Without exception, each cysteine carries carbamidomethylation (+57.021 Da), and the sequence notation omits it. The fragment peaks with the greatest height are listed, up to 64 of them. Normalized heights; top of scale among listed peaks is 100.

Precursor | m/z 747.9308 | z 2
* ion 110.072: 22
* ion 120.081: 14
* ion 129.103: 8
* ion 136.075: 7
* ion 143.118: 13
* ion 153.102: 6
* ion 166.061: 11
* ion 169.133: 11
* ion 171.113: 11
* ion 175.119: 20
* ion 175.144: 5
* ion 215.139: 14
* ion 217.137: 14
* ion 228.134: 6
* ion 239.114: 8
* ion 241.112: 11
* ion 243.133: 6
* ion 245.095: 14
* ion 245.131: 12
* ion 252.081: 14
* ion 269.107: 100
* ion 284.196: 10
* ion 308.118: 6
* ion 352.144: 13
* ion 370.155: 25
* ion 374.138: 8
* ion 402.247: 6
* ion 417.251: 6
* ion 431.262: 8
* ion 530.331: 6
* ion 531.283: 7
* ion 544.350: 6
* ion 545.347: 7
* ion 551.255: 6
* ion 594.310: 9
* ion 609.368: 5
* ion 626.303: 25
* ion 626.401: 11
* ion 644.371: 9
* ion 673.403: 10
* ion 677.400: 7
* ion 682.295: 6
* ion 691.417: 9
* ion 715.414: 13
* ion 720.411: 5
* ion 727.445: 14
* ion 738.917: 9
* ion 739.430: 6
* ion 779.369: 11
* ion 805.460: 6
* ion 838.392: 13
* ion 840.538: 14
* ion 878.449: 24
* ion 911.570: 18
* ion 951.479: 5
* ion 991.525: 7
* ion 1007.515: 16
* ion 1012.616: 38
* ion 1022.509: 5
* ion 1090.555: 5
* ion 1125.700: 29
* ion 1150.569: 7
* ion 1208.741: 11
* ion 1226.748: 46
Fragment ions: 175.119 (y1 +R), 626.401 (y5), 727.445 (y6 +T), 840.538 (y7 +L), 911.570 (y8 +A), 1012.616 (y9 +T), 1125.700 (y10 +L), 1226.748 (y11 +T), 269.107 (b2 +MH), 370.155 (b3 +T), 609.368 (y5-NH3), 1208.741 (y11-H2O), 673.403 (y12-H2O^2), 352.144 (b3-H2O), 241.112 (a2), 738.917 (prec-H2O^2), 215.139 (int. TL), 239.114 (int. HT), 110.072 (H immonium)
Interpretation: MHTLTALTPLLQR [fairly high, 90%]
PTMs: none
Chemical formula: C66H115N19O18S
Calculated monoisotopic mass: 1493.8388 Da
Error: +5.5 ppm
Intensity explained: 50%
Cleavages seen: 8 of 12
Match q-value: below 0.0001
From protein: Uncharacterized protein (FRAAL2211, Q0RNM6)
Species: Frankia alni
Observed mass: 1493.847 Da

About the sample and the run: Sample organism: Frankia alni ACN14a. Conditions of this sample: strain: ACN14a. Cleavage enzyme: trypsin. For these measurements the instrument was Q Exactive.